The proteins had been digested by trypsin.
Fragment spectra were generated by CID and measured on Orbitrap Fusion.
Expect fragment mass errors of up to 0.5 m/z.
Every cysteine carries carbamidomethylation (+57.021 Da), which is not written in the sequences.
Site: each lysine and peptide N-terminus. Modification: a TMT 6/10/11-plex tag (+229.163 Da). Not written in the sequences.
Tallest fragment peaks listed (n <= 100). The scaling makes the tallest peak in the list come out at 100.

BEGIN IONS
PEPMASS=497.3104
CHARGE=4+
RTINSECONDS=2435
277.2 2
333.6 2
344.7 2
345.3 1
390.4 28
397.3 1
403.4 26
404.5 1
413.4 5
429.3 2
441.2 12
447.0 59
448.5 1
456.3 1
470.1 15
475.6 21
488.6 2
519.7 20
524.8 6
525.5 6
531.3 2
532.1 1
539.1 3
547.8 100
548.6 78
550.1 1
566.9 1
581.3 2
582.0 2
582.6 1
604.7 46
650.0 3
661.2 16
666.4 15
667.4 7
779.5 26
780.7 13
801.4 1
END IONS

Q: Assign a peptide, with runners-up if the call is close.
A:
#1 EPPLLLGVLHPNTK, probability 0.99

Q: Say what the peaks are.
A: 413.4 = y(5)++ | 470.1 = y(6)++ | 519.7 = y(7)++ | 547.8 = y(8)++ | 604.7 = y(9)++ | 403.4 = y(9)+++ | 661.2 = y(10)++ | 441.2 = y(10)+++ | 277.2 = b(3)++ | 666.4 = b(4) | 779.5 = b(5) | 390.4 = b(5)++ | 447.0 = b(6)++ | 475.6 = b(7)++ | 524.8 = b(8)++ | 581.3 = b(9)++ | 650.0 = b(10)++ | 667.4 = b(4) M+1

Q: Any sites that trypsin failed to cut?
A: Zero missed sites.

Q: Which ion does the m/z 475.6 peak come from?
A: Ion: b(7)++. m/z: 475.6. Corresponds to the first 7 residues (EPPLLLG), charge 2+.